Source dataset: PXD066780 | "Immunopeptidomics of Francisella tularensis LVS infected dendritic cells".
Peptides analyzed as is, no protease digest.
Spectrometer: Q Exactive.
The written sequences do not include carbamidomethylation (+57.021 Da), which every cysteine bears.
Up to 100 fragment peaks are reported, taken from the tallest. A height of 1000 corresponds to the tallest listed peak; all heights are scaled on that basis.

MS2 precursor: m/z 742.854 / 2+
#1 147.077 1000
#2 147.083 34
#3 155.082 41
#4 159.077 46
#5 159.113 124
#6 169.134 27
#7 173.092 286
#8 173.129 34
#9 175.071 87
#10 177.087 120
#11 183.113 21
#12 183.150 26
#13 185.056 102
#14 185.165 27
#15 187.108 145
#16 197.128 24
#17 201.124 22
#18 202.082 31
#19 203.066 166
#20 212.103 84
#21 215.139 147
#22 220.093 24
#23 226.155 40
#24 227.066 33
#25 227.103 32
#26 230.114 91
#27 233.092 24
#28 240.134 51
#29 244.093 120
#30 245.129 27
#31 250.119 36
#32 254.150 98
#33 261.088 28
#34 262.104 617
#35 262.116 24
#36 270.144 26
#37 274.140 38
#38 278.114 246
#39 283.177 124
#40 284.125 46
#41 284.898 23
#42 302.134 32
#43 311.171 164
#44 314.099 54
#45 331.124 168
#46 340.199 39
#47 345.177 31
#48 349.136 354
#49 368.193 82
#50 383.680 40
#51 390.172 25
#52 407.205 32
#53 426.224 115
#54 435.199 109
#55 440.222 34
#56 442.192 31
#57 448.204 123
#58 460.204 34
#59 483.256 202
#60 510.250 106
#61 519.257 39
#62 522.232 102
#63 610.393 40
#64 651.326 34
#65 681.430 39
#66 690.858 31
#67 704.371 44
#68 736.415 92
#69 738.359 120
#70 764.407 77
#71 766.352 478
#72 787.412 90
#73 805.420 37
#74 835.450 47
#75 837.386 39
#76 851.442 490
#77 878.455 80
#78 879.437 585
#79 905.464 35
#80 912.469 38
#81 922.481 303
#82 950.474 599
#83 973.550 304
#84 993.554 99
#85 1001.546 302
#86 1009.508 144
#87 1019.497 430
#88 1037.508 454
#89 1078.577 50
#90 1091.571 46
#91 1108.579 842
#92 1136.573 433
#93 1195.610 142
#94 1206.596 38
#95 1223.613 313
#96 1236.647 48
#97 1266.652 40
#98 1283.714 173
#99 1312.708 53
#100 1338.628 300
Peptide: DYRSPFIASVSDQ
Probability: 99%
Other contenders: none found
PTMs: none
Chemical formula: C65H97N17O23
Share of listed intensity explained: 68%
Backbone bonds with an ion: 9 of 12
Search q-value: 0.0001
Protein: Vascular endothelial growth factor receptor 2 (Kdr, P35918)
Protein positions: 122-134
Protein's organism: Mus musculus
Stretches of unproven order: D1-R3, P5-F6
Peak assignments: 147.077 -> y1+, 159.077 -> internal-AS, 159.113 -> internal-SV-CO, 175.071 -> internal-SD-CO, 185.056 -> internal-SD-H2O, 187.108 -> internal-SV, 203.066 -> internal-SD, 244.093 -> y2-H2O+, 245.129 -> internal-PF, 261.088 -> b2-H2O+, 262.104 -> y2+, 274.140 -> internal-SVS, 284.125 -> internal-VSD-H2O, 302.134 -> internal-VSD, 331.124 -> y3-H2O+, 345.177 -> internal-ASVS, 349.136 -> y3+, 383.680 -> b6++, 407.205 -> a3+, 435.199 -> b3+, 440.222 -> b7++, 448.204 -> y4+, 510.250 -> b9-H2O++, 519.257 -> b9++, 522.232 -> b4+, 738.359 -> a6+, 766.352 -> b6+, 851.442 -> a7+, 879.437 -> b7+, 922.481 -> a8+, 950.474 -> b8+, 1009.508 -> a9+, 1019.497 -> b9-H2O+, 1037.508 -> b9+, 1108.579 -> a10+, 1136.573 -> b10+, 1195.610 -> a11+, 1223.613 -> b11+, 1338.628 -> b12+